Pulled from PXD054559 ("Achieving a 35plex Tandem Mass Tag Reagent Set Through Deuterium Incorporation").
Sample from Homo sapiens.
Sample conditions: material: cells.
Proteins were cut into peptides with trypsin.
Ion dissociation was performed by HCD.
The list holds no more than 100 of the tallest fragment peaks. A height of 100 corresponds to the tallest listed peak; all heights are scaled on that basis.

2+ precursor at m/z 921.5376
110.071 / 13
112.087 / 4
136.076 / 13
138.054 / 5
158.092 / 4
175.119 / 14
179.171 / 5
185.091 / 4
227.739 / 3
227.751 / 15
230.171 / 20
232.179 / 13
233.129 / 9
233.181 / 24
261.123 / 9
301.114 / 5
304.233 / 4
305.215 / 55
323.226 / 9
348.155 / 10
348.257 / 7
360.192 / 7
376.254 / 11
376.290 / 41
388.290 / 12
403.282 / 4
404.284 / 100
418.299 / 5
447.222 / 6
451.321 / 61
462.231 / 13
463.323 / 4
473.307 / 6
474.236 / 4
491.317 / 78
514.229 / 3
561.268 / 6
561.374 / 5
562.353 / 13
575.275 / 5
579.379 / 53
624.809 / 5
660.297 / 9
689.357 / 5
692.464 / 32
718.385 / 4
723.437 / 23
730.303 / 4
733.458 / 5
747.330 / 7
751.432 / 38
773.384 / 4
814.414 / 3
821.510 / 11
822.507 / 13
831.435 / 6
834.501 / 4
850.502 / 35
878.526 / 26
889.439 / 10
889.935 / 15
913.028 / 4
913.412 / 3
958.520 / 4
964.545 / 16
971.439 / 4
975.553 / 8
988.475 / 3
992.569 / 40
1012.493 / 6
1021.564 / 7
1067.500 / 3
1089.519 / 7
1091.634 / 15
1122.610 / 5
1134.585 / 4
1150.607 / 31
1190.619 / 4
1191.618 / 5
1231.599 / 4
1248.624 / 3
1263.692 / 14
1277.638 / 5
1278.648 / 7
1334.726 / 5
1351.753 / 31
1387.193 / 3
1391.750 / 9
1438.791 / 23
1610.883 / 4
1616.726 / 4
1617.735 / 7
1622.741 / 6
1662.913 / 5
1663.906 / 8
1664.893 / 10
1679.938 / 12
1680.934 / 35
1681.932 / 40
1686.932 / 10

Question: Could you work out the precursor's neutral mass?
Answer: 1841.061 Da. Working: subtract the proton mass 1.00728 from the m/z, then multiply by 2.

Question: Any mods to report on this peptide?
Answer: Yes. What should be reported: a TMTpro tag on the N-terminus and a TMTpro tag on K11.

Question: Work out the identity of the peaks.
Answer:
| m/z | ion |
|---|---|
| 451.321 | y1 |
| 579.379 | y2 |
| 692.464 | y3 |
| 821.510 | y4 |
| 878.526 | y5 |
| 992.569 | y6 |
| 1091.634 | y7 |
| 1351.753 | y9 |
| 1438.791 | y10 |
| 404.284 | b1 |
| 491.317 | b2 |
| 751.432 | b4 |
| 850.502 | b5 |
| 964.545 | b6 |
| 1021.564 | b7 |
| 1150.607 | b8 |
| 1263.692 | b9 |
| 1391.750 | b10 |
| 562.353 | y2-NH3 |
| 975.553 | y6-NH3 |
| 1334.726 | y9-NH3 |
| 473.307 | b2-H2O |
| 376.290 | a1 |
| 463.323 | a2 |
| 723.437 | a4 |
| 822.507 | a5 |
| 1122.610 | a8 |
| 913.028 | prec-NH3++ |
| 185.091 | internal SP |
| 233.129 | internal PY-CO |
| 261.123 | internal PY |
| 301.114 | internal NGE |
| 348.155 | internal SPY |
| 360.192 | internal PYV |
| 447.222 | internal SPYV |
| 474.236 | internal PYVN |
| 660.297 | internal PYVNGE |
| 136.076 | imm. Y |
| 305.215 | whole tag |

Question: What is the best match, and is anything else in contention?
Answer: (tmtpro)-VSPYVNGEIQK(tmtpro)
Estimated confidence: 0.99

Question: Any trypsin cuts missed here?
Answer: None.

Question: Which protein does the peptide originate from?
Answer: Interferon-induced 35 kDa protein (IFI35, P80217), residues 211 to 221.

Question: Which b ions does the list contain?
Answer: b1, b2, b4, b5, b6, b7, b8, b9 and b10.